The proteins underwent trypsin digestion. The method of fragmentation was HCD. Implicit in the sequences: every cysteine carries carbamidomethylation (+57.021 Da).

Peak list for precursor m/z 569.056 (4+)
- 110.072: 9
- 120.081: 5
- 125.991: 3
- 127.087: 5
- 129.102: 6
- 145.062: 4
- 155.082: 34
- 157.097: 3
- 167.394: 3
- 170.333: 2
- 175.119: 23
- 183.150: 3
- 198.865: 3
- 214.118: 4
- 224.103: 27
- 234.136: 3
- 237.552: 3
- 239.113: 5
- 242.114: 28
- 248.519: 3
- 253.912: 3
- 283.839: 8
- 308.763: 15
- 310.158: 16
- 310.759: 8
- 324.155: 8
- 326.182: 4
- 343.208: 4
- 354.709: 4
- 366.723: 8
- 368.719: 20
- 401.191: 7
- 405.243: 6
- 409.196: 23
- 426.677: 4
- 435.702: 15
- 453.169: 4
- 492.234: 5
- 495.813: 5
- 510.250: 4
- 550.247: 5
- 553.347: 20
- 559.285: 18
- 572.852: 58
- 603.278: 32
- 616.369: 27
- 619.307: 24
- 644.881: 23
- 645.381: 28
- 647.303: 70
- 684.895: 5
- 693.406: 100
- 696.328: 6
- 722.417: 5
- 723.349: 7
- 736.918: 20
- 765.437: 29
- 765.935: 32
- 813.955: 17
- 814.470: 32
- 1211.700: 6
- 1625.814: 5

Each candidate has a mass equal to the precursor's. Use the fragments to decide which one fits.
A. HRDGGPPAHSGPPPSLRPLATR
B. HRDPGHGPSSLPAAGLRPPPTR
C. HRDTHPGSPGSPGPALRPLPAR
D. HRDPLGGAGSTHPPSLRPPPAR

Best fit: C

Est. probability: 99%
Peak identities:
imm. H 110.072
int PG-CO 127.087
int GS 145.062
int PG 155.082
y1 175.119
int PGS-H2O 224.103
int TH 239.113
int PGS 242.114
b5²⁺ 324.155
y3-NH3 326.182
y3 343.208
b7²⁺ 401.191
b3 409.196
b8-H2O²⁺ 435.702
b4-H2O 492.234
y9²⁺ 495.813
y5 553.347
y11²⁺ 572.852
y12²⁺ 616.369
a5 619.307
y13²⁺ 644.881
y13²⁺ isotope 645.381
b5 647.303
y14-NH3²⁺ 684.895
y14²⁺ 693.406
y15²⁺ 736.918
y16²⁺ 765.437
y16²⁺ isotope 765.935
y17²⁺ 813.955